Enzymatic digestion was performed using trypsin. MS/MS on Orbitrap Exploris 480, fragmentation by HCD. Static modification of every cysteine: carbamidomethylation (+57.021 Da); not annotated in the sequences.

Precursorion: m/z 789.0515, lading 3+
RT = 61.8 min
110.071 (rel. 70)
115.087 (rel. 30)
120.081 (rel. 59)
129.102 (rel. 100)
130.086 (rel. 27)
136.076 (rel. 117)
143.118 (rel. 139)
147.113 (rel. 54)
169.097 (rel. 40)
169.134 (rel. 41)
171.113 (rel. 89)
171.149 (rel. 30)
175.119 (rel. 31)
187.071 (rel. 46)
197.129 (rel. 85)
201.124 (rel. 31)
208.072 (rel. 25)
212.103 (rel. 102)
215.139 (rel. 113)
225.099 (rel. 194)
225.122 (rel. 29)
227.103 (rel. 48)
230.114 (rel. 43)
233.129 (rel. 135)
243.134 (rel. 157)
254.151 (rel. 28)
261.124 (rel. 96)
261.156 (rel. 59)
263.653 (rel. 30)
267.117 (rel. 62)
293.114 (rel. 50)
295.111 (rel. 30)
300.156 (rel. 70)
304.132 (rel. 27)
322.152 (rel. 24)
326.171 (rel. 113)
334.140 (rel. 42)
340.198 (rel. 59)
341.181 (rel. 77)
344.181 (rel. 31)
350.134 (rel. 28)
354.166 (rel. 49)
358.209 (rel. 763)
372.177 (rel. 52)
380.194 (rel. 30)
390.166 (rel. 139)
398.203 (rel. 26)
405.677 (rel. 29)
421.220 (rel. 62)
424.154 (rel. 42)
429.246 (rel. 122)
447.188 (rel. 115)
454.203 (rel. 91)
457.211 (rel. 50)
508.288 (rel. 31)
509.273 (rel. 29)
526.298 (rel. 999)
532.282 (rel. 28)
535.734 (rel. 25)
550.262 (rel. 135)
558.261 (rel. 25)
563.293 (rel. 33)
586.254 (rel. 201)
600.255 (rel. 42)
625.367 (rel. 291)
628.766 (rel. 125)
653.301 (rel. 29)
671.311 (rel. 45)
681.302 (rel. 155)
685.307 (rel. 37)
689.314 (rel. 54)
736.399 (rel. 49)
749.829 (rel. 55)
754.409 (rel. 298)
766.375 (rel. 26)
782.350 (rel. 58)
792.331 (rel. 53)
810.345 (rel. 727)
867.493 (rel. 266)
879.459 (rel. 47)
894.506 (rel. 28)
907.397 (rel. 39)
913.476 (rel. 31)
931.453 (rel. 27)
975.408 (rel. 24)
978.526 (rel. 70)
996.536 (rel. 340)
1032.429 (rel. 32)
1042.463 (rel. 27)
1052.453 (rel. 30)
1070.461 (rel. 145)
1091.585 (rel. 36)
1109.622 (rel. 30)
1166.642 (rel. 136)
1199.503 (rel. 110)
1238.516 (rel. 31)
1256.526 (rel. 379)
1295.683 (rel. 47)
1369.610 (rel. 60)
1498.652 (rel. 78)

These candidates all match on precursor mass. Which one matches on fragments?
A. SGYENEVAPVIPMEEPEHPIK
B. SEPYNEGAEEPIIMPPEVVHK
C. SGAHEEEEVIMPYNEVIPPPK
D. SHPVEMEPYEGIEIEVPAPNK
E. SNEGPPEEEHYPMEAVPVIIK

Best fit: D
b and y ions matched: 1 for A, 1 for B, 2 for C, 32 for D and 1 for E.

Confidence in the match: 99%
Marked peaks:
- 526.298: y5
- 358.209: y3
- 810.345: b7
- 1256.526: b11
- 996.536: y9
- 754.409: y7
- 625.367: y6
- 867.493: y8
- 586.254: internal PVEME
- 225.099: b2
- 243.134: internal IE
- 681.302: b6
- 1070.461: b9
- 143.118: internal GI-CO
- 390.166: internal EPY
- 1166.642: y11
- 233.129: internal PY-CO
- 550.262: b5
- 628.766: b11(2+)
- 429.246: y4
- 136.076: Imm-Y
- 447.188: internal PYEG
- 215.139: internal IE-CO
- 326.171: internal PVE
- 1199.503: b10
- 212.103: internal PN
- 129.102: y1-H2O
- 261.124: internal PY
- 454.203: b8(2+)
- 171.113: internal GI
- 197.129: internal PV
- 1498.652: b13
- 341.181: y3-NH3
- 978.526: y9-H2O
- 110.071: Imm-H
- 300.156: internal EGI
- 421.220: b4
- 1369.610: b12
- 261.156: y2
- 340.198: y3-H2O
- 782.350: a7
- 749.829: b13(2+)
- 689.314: internal PYEGIE
- 147.113: y1
- 792.331: b7-H2O
- 372.177: internal EIE
- 457.211: internal PVEM
- 293.114: internal YE
- 736.399: y7-H2O
- 354.166: internal EIE-H2O
- 227.103: internal EP
- 1295.683: y12
- 187.071: internal EG
- 600.255: b10(2+)
- 169.134: internal PV-CO
- 169.097: internal PA
- 907.397: b8
- 685.307: b12(2+)
- 1238.516: b11-H2O
- 263.653: y5(2+)
- 1052.453: b9-H2O
- 380.194: internal PAPN
- 1109.622: y10
- 509.273: y5-NH3
- 405.677: b7(2+)
- 225.122: internal IE-H2O
- 350.134: internal YEG
- 1042.463: a9
- 130.086: y1-NH3
- 535.734: b9(2+)
- 322.152: b3